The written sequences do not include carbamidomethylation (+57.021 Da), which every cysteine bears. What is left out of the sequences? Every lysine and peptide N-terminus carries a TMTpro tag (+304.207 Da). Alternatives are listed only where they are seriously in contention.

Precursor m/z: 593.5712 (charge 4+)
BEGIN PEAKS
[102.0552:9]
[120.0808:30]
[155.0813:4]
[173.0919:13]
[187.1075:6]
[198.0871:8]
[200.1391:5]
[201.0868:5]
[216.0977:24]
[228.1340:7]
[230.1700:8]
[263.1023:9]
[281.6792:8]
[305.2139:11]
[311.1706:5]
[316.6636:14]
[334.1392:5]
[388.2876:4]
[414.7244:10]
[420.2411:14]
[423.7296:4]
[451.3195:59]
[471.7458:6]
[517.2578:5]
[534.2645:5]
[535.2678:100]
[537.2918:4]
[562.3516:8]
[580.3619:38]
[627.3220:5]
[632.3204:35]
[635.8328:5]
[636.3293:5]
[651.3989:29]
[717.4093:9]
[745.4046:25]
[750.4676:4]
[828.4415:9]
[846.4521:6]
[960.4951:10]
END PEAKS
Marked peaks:
* 102.0552 = immonium E
* 120.0808 = immonium F
* 155.0813 = internal TA-H2O
* 173.0919 = internal TA
* 198.0871 = internal TN-H2O
* 200.1391 = internal NL-CO
* 201.0868 = internal AE
* 216.0977 = internal TN
* 228.1340 = internal NL
* 263.1023 = internal FD
* 281.6792 = y2-H2O^2
* 305.2139 = tag ion
* 334.1392 = internal AFD
* 420.2411 = b1
* 451.3195 = y1
* 517.2578 = b2-H2O
* 535.2678 = b2
* 562.3516 = y2-H2O
* 580.3619 = y2
* 632.3204 = b3
* 651.3989 = y3
* 717.4093 = a4
* 745.4046 = b4
* 750.4676 = y4
* 828.4415 = b5-H2O
* 846.4521 = b5
* 960.4951 = b6
Proposed sequence: DDPLTNLNTAFDVAEK, probability 0.99
Mass error: -0.3 ppm
Intensity explained: 86%
Bond coverage: 10 of 15
Neutral mass: 2370.256 Da
Residues whose order the peaks leave open: L7-D12

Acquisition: The biological material was derived from Homo sapiens. Time-resolved IMPRINTS-CETSA (thermal shift proteomics) study of PC3 prostate cancer cells treated with 1 mM gemfibrozil, to find proteins whose thermal stability changes over time after treatment. DMSO control and four treatment times (30 min, 2 h, 6 h, 12 h) in three biological replicates were TMT16-multiplexed per heating temperature and fractionated before LC-MS. Conditions of this sample: strain: PC3; fraction: 8. The proteins had been digested by trypsin. Instrument: Q Exactive (fragmentation by HCD).